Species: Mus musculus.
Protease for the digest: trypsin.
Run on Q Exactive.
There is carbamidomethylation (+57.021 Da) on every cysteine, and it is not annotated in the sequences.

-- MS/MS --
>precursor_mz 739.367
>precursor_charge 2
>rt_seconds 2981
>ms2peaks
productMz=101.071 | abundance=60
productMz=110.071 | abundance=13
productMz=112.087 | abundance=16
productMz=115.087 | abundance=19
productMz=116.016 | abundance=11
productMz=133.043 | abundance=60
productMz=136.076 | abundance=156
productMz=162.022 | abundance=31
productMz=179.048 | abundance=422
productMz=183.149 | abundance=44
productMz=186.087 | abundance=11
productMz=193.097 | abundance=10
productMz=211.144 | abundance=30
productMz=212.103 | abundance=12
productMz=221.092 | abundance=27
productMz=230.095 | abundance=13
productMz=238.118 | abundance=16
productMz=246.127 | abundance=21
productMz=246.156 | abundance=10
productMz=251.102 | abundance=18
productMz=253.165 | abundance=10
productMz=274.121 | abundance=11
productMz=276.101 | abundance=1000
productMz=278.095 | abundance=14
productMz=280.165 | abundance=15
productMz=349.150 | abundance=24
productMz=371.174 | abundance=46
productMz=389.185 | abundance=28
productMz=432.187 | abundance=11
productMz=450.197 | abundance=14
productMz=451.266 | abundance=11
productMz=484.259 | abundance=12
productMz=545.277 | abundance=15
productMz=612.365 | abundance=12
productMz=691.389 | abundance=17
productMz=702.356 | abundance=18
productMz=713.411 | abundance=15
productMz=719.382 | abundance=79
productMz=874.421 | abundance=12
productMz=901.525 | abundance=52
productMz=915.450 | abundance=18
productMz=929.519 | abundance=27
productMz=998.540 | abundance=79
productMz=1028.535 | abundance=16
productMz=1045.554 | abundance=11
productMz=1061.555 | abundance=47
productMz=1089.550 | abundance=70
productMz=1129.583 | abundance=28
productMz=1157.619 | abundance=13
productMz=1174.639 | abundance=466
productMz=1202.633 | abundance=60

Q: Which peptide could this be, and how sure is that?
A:
- YGQTLRPICLPC [confident, 99%]

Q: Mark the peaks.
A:
y1+	179.05
y2+	276.10
y3+	389.19
y7+	915.45
y8+	1028.54
y9+	1129.58
b2+	221.09
b3+	349.15
b4+	450.20
b6+	719.38
b8+	929.52
b9+	1089.55
b9++	545.28
b10+	1202.63
y3-H2O+	371.17
b4-H2O+	432.19
b6-NH3+	702.36
a2+	193.10
a6+	691.39
a8+	901.53
a9+	1061.56
a10+	1174.64
PI-CO internal	183.15
GQ internal	186.09
PI internal	211.14
IC-CO internal	246.13
IC internal	274.12
PICL internal	484.26
imm Q	101.07
imm R-NH3	112.09
imm C(cam)	133.04
imm Y	136.08